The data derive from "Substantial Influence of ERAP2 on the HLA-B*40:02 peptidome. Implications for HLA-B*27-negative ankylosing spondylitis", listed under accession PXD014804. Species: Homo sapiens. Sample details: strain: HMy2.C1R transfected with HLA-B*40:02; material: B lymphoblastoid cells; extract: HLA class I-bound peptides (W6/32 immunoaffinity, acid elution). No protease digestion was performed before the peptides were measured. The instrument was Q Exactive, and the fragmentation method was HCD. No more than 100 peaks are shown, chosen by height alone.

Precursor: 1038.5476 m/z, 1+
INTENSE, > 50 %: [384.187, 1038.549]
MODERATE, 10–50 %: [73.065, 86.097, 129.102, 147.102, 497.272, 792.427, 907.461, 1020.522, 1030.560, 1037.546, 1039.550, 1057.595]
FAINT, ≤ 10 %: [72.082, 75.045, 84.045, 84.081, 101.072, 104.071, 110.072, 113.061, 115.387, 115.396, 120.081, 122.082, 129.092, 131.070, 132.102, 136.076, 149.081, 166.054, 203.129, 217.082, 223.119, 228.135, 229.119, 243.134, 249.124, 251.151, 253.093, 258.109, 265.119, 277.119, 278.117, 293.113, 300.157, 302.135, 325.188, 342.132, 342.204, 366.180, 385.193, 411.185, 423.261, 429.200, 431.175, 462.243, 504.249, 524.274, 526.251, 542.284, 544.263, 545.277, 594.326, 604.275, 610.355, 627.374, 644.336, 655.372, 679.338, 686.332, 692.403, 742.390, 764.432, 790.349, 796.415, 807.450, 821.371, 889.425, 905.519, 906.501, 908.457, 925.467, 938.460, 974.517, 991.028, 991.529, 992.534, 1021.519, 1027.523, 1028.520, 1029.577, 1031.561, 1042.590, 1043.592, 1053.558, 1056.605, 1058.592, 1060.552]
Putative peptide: LEGELIHDL (very strong, 99%)
Chemical formula: C46H75N11O16; Monoisotopic mass: 1037.5393 Da; Source protein: Eukaryotic translation initiation factor 3 subunit M (EIF3M, Q7L2H7); Position in protein: 232-240; Neutral mass: 1037.540 Da; Residues whose order the peaks leave open: none
Matched peaks: 84.045 [imm. E-H2O], 86.097 [imm. L/I], 110.072 [imm. H], 132.102 [y1], 229.119 [y2-H2O], 243.134 [b2], 300.157 [b3], 366.180 [y3-H2O], 384.187 [y3], 385.193 [y3 isotope], 411.185 [b4-H2O], 429.200 [b4], 497.272 [y4], 524.274 [b5-H2O], 542.284 [b5], 610.355 [y5], 627.374 [a6], 655.372 [b6], 764.432 [a7], 792.427 [b7], 796.415 [y7], 907.461 [b8], 908.457 [b8 isotope], 925.467 [y8], 1020.522 [p-H2O], 1021.519 [p-H2O isotope], 1038.549 [p], 1039.550 [p isotope]